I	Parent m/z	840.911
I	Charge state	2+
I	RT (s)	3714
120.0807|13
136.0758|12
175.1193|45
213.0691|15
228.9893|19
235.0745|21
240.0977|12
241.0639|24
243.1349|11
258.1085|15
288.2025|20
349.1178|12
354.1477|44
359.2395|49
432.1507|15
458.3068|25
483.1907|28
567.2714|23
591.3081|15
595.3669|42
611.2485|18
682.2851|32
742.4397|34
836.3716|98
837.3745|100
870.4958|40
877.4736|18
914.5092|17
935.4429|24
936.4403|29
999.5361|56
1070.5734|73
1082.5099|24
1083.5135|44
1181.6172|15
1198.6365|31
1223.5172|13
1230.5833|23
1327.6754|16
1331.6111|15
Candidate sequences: {"C[Pyro-carbamidomethyl]PIEQAEQFHVALR": "likely, 75%", "other": "long shot, 25%"}
Precursor neutral mass: 1679.807 Da
Explained peaks: 120.08 = F immonium; 175.12 = y1; 213.07 = a2; 240.10 = int(EQ-H2O); 241.06 = b2; 243.13 = int(IE); 258.11 = int(EQ); 288.20 = y2; 354.15 = b3; 359.24 = y3; 458.31 = y4; 483.19 = b4; 591.31 = y10-NH3 2+; 595.37 = y5; 611.25 = b5; 682.29 = b6; 742.44 = y6; 870.50 = y7; 999.54 = y8; 1070.57 = y9; 1198.64 = y10; 1223.52 = b10; 1327.68 = y11

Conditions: Sample details: organism: Metallosphaera javensis; material: whole cells; treatment: none (host monoculture). The protease used was trypsin. Fragment spectra were generated by HCD and measured on Orbitrap Exploris 480.